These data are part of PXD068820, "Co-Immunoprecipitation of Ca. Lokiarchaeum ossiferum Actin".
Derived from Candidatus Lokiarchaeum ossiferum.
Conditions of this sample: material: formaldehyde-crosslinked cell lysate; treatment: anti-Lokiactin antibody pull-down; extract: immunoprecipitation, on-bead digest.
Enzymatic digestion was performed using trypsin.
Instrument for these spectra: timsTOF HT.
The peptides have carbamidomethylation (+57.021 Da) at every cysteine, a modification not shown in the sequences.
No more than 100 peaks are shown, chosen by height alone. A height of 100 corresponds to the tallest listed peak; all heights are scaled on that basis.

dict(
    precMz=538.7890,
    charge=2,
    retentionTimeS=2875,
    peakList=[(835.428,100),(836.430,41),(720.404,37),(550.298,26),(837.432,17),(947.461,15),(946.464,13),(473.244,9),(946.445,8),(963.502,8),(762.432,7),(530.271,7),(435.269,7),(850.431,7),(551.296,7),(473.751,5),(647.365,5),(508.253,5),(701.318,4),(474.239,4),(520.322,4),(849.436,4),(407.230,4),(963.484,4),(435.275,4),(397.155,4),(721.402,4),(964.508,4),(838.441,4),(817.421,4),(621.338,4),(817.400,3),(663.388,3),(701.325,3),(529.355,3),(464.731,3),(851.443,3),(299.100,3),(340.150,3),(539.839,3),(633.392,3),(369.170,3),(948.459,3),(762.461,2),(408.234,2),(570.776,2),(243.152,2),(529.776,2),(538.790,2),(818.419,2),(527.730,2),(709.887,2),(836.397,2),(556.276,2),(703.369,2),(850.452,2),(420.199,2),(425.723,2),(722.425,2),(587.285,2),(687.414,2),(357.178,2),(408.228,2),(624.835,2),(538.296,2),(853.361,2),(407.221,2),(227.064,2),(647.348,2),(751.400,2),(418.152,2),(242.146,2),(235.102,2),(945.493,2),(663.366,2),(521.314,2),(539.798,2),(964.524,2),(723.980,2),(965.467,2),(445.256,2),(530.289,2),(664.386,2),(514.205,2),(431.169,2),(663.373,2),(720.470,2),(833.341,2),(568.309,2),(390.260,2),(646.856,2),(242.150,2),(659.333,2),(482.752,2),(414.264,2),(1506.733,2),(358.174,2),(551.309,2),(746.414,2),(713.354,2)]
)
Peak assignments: y3 +FLR at 435.269, y4 +D at 550.298, y5 +L at 663.388, y6 +G at 720.404, y7 +D at 835.428, y8 +Q at 963.484, b2 +LQ at 242.150, b3 +D at 357.178, y6-NH3 at 703.369, y7-H2O at 817.421, y8-H2O at 945.493, y8-NH3 at 946.464, y8-H2O^2+ at 473.244, b3-NH3 at 340.150, parent-H2O^2+ at 529.776, parent-NH3^2+ at 530.271, parent^2+ at 538.790, y5 M+1 at 664.386, y6 M+1 at 721.402, y7-H2O M+1 at 818.419, y7 M+1 at 836.430, y7 M+2 at 837.432, y7 M+3 at 838.441, y8-NH3 M+1 at 947.461, y8-NH3 M+2 at 948.459
Leading candidate: LQDGLDFLR
Match probability: 99%
Other possibilities: none found
Modified residues: none
Formula: C48H77N13O15
Monoisotopic mass: 1075.5662 Da
Precursor mass error: -2.6 ppm
Explained intensity: 60%
Bonds covered: 6 of 8
Protein match: DNA-directed RNA polymerase subunit Rpo1C (rpo1C, A0ABY6HP60)
Position in protein: 20-28
Taxon: Candidatus Lokiarchaeum